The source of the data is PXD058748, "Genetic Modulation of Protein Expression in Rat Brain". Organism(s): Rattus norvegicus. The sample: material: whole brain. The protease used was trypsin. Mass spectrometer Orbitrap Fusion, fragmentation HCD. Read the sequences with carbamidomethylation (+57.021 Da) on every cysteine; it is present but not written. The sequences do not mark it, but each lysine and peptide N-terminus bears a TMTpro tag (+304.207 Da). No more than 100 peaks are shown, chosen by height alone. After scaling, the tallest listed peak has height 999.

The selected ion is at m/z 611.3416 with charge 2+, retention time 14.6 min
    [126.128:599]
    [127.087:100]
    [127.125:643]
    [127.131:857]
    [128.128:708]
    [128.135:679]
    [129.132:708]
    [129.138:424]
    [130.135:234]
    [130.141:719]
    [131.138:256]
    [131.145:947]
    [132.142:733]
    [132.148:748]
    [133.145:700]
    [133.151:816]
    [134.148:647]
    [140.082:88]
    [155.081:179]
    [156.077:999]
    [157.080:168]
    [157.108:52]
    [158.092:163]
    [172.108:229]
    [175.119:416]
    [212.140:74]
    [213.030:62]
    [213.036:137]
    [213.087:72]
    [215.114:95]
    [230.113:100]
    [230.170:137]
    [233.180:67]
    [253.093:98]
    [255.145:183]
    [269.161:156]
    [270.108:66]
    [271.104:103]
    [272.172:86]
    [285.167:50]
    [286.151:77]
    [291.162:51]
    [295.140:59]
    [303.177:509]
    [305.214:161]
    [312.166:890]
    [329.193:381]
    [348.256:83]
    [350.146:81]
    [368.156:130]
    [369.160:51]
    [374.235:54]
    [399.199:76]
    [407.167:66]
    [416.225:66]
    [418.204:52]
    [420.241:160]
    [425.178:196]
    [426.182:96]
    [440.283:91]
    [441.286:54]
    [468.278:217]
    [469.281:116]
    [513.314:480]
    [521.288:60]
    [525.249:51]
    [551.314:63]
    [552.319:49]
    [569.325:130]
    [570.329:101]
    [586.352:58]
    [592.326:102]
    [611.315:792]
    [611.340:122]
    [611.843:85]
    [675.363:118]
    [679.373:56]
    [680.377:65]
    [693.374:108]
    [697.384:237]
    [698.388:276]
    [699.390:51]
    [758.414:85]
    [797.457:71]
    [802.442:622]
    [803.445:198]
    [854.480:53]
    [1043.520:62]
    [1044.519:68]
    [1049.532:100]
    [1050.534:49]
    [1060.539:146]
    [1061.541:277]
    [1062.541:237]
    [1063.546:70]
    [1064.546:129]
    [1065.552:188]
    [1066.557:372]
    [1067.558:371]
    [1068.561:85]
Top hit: DTATLSGPR [almost certain]
Modifications: only the fixed ones
Mass error: +0.1 ppm
Matched intensity: 60%
Observed mass: 1220.669 Da
Peak annotations:
126.128	reporter
127.125	reporter
127.131	reporter
128.128	reporter
128.135	reporter
129.132	reporter
129.138	reporter
130.135	reporter
130.141	reporter
131.138	reporter
131.145	reporter
132.142	reporter
132.148	reporter
133.145	reporter
133.151	reporter
134.148	reporter
157.108	y(1)-H2O
158.092	y(1)-NH3
175.119	y(1)
255.145	y(2)-NH3
272.172	y(2)
305.214	intact tag
312.166	y(3)-NH3
329.193	y(3)
399.199	y(4)-NH3
416.225	y(4)
420.241	b(1)
521.288	b(2)
592.326	b(3)
611.340	precursor++
611.843	precursor++ M+1
675.363	b(4)-H2O
693.374	b(4)
802.442	y(8)
803.445	y(8) M+1